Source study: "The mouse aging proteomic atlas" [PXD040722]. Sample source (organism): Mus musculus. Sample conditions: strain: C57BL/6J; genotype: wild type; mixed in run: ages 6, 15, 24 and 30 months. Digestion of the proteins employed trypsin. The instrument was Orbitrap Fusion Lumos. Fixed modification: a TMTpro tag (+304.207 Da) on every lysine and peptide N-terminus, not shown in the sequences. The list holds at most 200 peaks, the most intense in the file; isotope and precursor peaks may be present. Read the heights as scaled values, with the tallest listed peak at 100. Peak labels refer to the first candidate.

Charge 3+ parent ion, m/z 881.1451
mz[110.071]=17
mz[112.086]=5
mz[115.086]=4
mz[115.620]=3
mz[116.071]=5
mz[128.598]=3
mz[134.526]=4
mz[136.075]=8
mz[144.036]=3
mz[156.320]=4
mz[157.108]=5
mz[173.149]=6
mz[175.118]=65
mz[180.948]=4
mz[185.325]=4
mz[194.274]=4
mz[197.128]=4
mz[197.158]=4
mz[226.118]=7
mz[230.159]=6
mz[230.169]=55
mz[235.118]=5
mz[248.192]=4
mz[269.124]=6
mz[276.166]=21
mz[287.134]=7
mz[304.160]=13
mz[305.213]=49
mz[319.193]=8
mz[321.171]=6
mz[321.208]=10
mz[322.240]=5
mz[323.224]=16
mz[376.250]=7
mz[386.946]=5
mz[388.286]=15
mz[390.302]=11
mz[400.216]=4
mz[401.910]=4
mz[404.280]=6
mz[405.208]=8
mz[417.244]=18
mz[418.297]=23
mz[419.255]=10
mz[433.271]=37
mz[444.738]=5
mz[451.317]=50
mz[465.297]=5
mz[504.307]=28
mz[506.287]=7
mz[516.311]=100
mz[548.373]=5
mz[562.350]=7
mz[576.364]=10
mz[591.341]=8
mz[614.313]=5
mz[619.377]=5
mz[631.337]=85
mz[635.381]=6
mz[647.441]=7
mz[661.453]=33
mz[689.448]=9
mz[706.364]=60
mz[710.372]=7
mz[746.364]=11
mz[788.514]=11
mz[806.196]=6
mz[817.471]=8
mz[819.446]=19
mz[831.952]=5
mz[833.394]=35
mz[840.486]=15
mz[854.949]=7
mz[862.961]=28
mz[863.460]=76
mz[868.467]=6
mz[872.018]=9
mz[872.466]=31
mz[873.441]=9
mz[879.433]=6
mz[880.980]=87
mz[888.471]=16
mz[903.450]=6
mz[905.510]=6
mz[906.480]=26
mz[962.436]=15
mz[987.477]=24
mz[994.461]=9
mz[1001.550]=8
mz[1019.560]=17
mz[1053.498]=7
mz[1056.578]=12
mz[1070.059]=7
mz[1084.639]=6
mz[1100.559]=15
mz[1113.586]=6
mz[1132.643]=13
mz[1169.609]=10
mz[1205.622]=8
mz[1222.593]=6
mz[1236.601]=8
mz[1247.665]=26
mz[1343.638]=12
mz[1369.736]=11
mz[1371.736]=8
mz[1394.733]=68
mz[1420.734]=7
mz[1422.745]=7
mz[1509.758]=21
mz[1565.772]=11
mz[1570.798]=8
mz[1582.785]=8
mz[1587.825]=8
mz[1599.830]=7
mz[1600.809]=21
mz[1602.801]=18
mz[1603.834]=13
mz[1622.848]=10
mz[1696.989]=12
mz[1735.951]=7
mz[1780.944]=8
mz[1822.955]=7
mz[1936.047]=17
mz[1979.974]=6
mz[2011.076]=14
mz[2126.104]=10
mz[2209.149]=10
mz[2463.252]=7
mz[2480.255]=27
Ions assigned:
516.311,y4
631.337,y5
1394.733,y9
175.118,y1
706.364,b4
305.213,tag ion
433.271,b1
833.394,y7
504.307,b2
906.480,b6
1247.665,b9
1509.758,y10
819.446,b5
417.244,y3
1019.560,b7
1936.047,y14
888.471,b6-H2O
840.486,b10^2
962.436,y8
2011.076,b13
1132.643,b8
304.160,y2
746.364,y6
2126.104,b14
2209.149,y17
1622.848,y11
1001.550,b7-H2O
591.341,b3
562.350,internal-KE
287.134,y2-NH3
1822.955,y13
868.467,y12^2
614.313,y5-NH3
112.086,imm. R-NH3
157.108,y1-H2O
400.216,y3-NH3
Putative peptide: QASDLSLIDKESDDVLER
P(correct): 0.99
Modified residues: only the fixed ones; Precursor error: +1.2 ppm; Intensity explained: 44%; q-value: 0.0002; Precursor neutral mass: 2640.413 Da; Order not shown by the fragments: none